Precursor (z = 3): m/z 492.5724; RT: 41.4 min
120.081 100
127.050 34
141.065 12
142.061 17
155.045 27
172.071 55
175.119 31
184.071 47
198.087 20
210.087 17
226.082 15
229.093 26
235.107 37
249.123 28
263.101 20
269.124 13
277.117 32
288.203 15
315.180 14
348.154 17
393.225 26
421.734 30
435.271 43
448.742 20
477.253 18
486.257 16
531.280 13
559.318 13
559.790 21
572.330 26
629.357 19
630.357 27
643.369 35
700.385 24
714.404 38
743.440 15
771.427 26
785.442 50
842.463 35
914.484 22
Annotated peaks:
175.12  y(1) +R
288.20  y(2) +I
435.27  y(3) +F
572.33  y(4) +H
643.37  y(5) +A
714.40  y(6) +A
785.44  y(7) +A
393.23  y(7)²⁺
914.48  y(8) +E
531.28  y(9)²⁺ +F
172.07  b(2) +GN
448.74  y(8)-H2O²⁺
155.05  b(2)-NH3
226.08  b(3)-NH3
249.12  int(FE-CO)
277.12  int(FE)
348.15  int(FEA)
120.08  F immonium
Proposed sequence: GNAD(cam)FEAAAHFIR
Estimated probability: 0.35
Other possibilities: GNADFE(cam)AAAHFIR, probability 0.20; GNADFEAAAH(cam)FIR, probability 0.05; none of these, probability 0.40
Too few site-determining ions to place the modification firmly.
Measured neutral mass: 1474.695 Da

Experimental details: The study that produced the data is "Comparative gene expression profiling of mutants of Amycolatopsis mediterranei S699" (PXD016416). Sample organism: Amycolatopsis mediterranei S699. Sample details: material: cells. Protein cleavage by trypsin. Instrument = Q Exactive.